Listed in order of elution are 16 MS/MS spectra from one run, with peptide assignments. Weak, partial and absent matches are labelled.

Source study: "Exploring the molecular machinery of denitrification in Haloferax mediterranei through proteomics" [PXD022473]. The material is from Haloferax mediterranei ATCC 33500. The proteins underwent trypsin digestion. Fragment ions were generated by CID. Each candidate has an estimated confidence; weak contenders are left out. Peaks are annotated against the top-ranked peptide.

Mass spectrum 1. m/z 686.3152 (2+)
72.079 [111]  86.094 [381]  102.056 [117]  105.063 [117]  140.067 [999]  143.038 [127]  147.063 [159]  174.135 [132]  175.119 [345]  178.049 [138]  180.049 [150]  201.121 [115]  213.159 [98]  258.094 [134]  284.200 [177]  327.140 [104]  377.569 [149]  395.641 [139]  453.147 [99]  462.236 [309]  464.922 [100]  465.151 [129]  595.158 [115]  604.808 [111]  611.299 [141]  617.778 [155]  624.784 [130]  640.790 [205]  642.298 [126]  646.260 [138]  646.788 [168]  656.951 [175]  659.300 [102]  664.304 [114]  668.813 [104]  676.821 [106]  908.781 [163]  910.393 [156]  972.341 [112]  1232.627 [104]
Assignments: 175.119 y1, 213.159 b2, 284.200 b3, 910.393 b8, 972.341 y8-NH3, 72.079 immonium V, 86.094 immonium L/I, 102.056 immonium E
Top candidate: VIAVTC(cam)EDTGER and a sodium ion in place of a proton (+21.982 Da), position not fixed by the fragments
Conf.: 0.40
Also possible: other, probability 0.60

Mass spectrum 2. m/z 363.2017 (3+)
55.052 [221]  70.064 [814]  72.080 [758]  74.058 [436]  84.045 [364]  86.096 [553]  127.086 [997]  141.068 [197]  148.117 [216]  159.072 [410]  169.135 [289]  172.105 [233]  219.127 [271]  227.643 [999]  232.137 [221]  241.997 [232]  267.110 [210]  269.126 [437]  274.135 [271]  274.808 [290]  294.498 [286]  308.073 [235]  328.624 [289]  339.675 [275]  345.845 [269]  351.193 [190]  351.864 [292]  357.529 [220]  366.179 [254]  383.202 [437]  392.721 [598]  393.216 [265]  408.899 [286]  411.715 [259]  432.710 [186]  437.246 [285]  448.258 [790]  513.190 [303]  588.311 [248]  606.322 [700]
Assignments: no ion series assigned
Top candidate: not identified

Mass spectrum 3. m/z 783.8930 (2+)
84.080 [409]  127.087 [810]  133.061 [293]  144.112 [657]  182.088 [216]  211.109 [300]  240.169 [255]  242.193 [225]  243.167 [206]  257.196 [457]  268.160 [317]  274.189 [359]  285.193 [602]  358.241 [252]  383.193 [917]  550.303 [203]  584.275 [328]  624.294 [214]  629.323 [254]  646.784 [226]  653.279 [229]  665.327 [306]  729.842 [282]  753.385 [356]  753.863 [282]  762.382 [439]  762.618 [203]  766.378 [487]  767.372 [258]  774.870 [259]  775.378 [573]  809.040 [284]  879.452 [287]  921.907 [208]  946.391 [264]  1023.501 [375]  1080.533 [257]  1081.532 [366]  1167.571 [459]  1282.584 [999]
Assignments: 274.189 y2, 550.303 y4, 665.327 y5, 766.378 y6, 879.452 y7, 1023.501 y9, 1080.533 y10, 1167.571 y11, 584.275 y11++, 1282.584 y12, 285.193 b2, 383.193 b3-NH3, 144.112 a1, 257.196 a2, 775.378 prec-NH3++
Top candidate: K(carb)LDSGGSLTDFEVR
Conf.: 0.85
Also possible: other, probability 0.15
Order taken from the database: K1-L2, G6-S7, F11-E12, V13-R14

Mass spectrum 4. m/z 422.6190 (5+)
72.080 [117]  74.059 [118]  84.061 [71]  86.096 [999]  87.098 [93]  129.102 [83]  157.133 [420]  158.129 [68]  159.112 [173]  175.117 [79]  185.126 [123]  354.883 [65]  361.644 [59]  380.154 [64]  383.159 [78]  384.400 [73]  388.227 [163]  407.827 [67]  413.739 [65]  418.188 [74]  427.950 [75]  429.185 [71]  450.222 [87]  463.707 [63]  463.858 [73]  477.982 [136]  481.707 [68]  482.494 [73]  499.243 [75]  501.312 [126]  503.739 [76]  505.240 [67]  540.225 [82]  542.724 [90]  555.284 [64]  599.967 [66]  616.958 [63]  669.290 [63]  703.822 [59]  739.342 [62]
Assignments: 175.117 y1, 388.227 y3, 501.312 y4, 555.284 y9++, 185.126 b2, 413.739 y7-NH3++, 157.133 a2, 72.080 immonium V, 74.059 immonium T, 86.096 immonium L/I, 87.098 immonium L/I iso1
Top candidate: AIQTLKDDDIDTQLINVR with a calcium ion in place of two protons (+37.947 Da) (unlocalised)
Conf.: 0.40
Also possible: other, probability 0.60

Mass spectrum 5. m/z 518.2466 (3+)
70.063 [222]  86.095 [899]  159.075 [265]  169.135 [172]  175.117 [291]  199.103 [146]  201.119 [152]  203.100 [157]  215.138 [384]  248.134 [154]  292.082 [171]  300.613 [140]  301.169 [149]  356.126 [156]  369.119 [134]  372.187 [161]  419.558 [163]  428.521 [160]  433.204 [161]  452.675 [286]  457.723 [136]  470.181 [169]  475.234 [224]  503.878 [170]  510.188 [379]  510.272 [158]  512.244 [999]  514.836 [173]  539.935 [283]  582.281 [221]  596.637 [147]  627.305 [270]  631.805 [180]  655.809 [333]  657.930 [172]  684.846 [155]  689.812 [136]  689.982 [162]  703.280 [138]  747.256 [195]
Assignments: no ion series assigned
Top candidate: not identified

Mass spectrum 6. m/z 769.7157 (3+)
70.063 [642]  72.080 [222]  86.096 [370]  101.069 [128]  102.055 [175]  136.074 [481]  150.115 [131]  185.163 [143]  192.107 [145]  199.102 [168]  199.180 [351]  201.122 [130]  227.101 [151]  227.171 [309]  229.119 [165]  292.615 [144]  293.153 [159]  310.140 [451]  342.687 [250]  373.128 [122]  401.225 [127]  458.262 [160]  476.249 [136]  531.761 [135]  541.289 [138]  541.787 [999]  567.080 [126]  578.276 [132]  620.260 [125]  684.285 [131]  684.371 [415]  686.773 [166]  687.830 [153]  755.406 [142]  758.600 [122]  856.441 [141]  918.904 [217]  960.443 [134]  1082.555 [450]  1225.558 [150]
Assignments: 684.371 y6, 342.687 y6++, 755.406 y7, 856.441 y8, 1082.555 y10, 541.787 y10++, 687.830 y12++, 1225.558 b11, 201.122 int TV, 227.101 int PE, 229.119 int LD, 70.063 immonium P, 72.080 immonium V, 86.096 immonium L/I, 102.055 immonium E, 136.074 immonium Y
Top candidate: ALDGQTFTVEYPETAPEVSPR
Conf.: 0.85
Also possible: other, probability 0.15
Order taken from the database: A1-V9, E10-Y11, P12-E13, P16-R21

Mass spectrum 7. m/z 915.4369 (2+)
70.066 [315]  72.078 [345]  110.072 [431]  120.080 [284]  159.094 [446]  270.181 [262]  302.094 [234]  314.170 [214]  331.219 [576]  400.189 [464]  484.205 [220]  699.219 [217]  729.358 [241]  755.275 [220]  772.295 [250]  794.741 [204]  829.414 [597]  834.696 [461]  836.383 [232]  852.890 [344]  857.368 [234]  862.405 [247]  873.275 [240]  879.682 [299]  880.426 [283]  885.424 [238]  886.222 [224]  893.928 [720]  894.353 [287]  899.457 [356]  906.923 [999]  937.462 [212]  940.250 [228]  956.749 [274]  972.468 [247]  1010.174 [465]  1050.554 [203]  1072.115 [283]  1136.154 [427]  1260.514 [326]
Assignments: no ion series assigned
Top candidate: unidentified

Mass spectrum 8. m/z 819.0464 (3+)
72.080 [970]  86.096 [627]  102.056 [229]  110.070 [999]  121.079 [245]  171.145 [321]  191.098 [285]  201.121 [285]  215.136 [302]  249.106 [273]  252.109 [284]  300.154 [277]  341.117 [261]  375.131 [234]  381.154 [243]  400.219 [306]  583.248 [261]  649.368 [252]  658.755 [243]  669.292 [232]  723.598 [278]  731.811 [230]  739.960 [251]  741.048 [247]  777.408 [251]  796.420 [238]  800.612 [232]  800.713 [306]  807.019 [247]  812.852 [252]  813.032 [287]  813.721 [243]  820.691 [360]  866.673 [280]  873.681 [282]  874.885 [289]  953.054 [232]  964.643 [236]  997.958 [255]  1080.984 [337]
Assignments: no ion series assigned
Top candidate: unassigned

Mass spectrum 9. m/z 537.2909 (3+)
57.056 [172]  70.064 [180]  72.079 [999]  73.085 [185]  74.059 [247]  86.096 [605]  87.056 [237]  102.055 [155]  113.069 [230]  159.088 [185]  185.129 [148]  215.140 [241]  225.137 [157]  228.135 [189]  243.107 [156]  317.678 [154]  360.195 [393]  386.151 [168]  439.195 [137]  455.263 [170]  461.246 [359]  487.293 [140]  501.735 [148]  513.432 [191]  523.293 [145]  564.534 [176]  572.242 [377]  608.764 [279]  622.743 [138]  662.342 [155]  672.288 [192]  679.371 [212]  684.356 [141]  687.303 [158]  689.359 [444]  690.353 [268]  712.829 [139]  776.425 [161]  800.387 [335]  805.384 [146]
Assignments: 360.195 y3, 461.246 y4, 689.359 y6, 800.387 y7, 684.356 y12++, 679.371 b6-H2O, 102.055 a1, 215.140 a2, 228.135 int VQ, 243.107 int QN, 455.263 int IVQN, 72.079 immonium V, 74.059 immonium T, 86.096 immonium L/I, 87.056 immonium N
Top candidate: EIVQNILE(-h2o)DLTGQR
Conf.: 0.15
Also possible: ELVQNILE(-h2o)DLTGQR, probability 0.15; E(-h2o)IVQNILEDLTGQR, probability 0.05; other, probability 0.65

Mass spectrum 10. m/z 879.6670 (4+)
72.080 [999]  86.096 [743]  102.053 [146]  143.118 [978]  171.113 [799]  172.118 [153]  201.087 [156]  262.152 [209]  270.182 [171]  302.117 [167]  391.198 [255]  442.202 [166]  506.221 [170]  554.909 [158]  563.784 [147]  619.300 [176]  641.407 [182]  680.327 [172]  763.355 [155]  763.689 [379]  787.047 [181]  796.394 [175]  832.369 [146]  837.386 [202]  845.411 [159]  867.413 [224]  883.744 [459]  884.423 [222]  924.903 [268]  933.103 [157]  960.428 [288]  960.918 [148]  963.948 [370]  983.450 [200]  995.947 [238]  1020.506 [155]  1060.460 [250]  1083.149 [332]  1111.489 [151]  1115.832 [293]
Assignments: 262.152 y2, 391.198 y3, 506.221 y4, 619.300 y5, 867.413 y7, 924.903 y16++, 960.428 y17++, 995.947 y18++, 1060.460 y19++, 1115.832 y30+++, 171.113 b2, 270.182 b3, 1111.489 y9-H2O, 143.118 a2, 201.087 int EA, 72.080 immonium V, 86.096 immonium L/I, 102.053 immonium E, 172.118 b2 iso1
Top candidate: AVVTIRPGEWDATEAAGEPAVEVFDFTLDESR with a potassium ion in place of a proton (+37.956 Da) (unlocalised)
Conf.: 0.40
Also possible: other, probability 0.60

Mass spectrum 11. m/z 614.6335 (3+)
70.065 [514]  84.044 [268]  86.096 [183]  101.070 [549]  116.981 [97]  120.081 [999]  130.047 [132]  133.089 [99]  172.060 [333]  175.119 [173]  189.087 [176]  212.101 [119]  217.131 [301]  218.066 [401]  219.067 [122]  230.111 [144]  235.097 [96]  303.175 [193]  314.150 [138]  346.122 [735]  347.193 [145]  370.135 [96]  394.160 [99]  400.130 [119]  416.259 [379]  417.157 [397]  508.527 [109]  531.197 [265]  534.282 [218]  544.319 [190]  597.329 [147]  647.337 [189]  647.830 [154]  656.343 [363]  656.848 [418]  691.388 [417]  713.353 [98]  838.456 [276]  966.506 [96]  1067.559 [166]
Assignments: 175.119 y1, 303.175 y2, 416.259 y3, 544.319 y4, 691.388 y5, 838.456 y6, 966.506 y7, 1067.559 y8, 534.282 y8++, 656.343 y10++, 713.353 y11++, 346.122 b3, 417.157 b4, 531.197 b5, 647.337 y10-H2O++, 647.830 y10-NH3++, 400.130 b4-NH3, 189.087 a2, 212.101 int NP, 230.111 int TQ, 70.065 immonium P, 84.044 immonium E-H2O, 86.096 immonium L/I, 101.070 immonium Q, 120.081 immonium F, 656.848 y10++ iso1
Top candidate: SEQ(deam)ANPFTQFFQLQR
Conf.: 0.45
Also possible: other, probability 0.55

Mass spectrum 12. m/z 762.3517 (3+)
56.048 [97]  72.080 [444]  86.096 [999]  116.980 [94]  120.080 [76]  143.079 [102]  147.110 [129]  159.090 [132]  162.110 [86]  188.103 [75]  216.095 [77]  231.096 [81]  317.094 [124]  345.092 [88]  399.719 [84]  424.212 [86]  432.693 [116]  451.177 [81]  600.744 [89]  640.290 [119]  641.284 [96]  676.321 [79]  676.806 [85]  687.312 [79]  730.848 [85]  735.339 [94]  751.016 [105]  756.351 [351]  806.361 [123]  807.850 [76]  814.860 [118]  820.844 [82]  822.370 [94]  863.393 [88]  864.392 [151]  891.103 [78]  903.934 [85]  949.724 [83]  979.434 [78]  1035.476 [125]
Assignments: 147.110 y1, 735.339 y7, 806.361 y8, 863.393 y9, 600.744 y12++, 814.860 y16++, 864.392 y17++, 1035.476 y20++, 216.095 b2, 640.290 b6-NH3, 188.103 a2, 756.351 prec-H2O+++, 451.177 int LD(na)EA, 72.080 immonium V, 86.096 immonium L/I
Top candidate: QSLDNVMAILDEAGADAGDVMK + a sodium ion in place of a proton (+21.982 Da) (site open)
Conf.: 0.40
Also possible: other, probability 0.60

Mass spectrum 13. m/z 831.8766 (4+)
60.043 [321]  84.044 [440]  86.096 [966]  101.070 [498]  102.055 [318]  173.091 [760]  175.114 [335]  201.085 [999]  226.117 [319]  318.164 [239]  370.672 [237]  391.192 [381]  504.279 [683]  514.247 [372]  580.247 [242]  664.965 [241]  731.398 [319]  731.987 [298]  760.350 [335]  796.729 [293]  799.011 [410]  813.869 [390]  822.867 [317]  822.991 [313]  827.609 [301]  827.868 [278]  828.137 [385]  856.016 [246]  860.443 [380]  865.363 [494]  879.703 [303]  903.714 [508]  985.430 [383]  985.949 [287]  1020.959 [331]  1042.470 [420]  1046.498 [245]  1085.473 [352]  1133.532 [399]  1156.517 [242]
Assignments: 391.192 y3, 504.279 y4, 731.398 y6, 860.443 y7, 1046.498 y9, 1133.532 y10, 813.869 y15++, 985.430 y18++, 1020.959 y19++, 201.085 b2, 514.247 b9++, 1156.517 b10, 173.091 a2, 827.609 prec-NH3++++, 84.044 immonium E-H2O, 86.096 immonium L/I, 101.070 immonium Q, 102.055 immonium E
Top candidate: AEEIRQDGQEQADDIIAAAESDAENILESR, carrying a calcium ion in place of two protons (+37.947 Da) at an undetermined site
Conf.: 0.40
Also possible: other, probability 0.60

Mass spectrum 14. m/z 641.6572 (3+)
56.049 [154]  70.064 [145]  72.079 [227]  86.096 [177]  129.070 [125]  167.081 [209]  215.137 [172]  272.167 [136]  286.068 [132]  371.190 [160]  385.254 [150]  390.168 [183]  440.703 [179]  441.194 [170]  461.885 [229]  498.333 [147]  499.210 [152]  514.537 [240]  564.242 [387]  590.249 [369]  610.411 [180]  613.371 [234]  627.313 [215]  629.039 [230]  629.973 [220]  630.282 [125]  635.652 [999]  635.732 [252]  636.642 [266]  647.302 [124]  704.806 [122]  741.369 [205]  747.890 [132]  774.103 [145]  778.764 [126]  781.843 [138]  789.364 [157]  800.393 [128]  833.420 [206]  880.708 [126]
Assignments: 272.167 y2, 385.254 y3, 498.333 y4, 613.371 y5, 627.313 y11++, 833.420 y15++, 371.190 b3, 741.369 b7, 635.652 prec-H2O+++, 70.064 immonium P, 72.079 immonium V, 86.096 immonium L/I
Top candidate: EQLAVEAFAEALDIIPR with a calcium ion in place of two protons (+37.947 Da) (unlocalised)
Conf.: 0.90
Also possible: nothing close

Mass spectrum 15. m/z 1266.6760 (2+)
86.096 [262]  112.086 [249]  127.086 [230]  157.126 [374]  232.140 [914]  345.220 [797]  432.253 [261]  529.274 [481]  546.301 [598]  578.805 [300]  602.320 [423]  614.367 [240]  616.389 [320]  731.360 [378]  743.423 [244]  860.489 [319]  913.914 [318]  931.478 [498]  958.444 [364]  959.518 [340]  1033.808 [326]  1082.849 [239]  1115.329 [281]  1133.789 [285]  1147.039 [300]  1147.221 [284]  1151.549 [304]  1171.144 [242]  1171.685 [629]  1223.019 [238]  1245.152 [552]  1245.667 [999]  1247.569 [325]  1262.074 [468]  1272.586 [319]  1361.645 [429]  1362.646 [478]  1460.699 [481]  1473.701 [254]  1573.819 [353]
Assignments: 232.140 y2, 345.220 y3, 602.320 y6, 731.360 y7, 931.478 y9, 1361.645 y13, 1460.699 y14, 1573.819 y15, 432.253 b3, 546.301 b4, 959.518 b9, 1171.685 b11, 529.274 b4-NH3, 743.423 b6-NH3, 86.096 immonium L/I, 112.086 immonium R-NH3, 1362.646 y13 iso1
Top candidate: FLK(carb)NITGAAIVSDLDSIEDAALGR
Conf.: 0.40
Also possible: other, probability 0.60

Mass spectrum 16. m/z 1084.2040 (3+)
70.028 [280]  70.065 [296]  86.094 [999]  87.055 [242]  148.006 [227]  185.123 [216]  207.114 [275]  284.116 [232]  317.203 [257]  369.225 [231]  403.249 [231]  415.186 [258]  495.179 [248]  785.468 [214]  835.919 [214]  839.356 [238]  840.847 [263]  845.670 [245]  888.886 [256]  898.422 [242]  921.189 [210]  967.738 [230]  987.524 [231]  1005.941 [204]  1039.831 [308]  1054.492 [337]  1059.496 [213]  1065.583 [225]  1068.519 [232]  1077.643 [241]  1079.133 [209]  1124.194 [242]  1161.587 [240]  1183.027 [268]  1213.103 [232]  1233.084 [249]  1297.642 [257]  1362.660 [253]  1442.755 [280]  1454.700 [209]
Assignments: 987.524 y9, 1442.755 y13, 1297.642 y23++, 1454.700 y26++, 1213.103 y22-H2O++, 86.094 immonium L/I, 87.055 immonium N
Top candidate: LAGTNAEEGMEILNTELVQVEGTLENAVQR with a sodium ion in place of a proton (+21.982 Da) (unlocalised)
Conf.: 0.35
Also possible: other, probability 0.65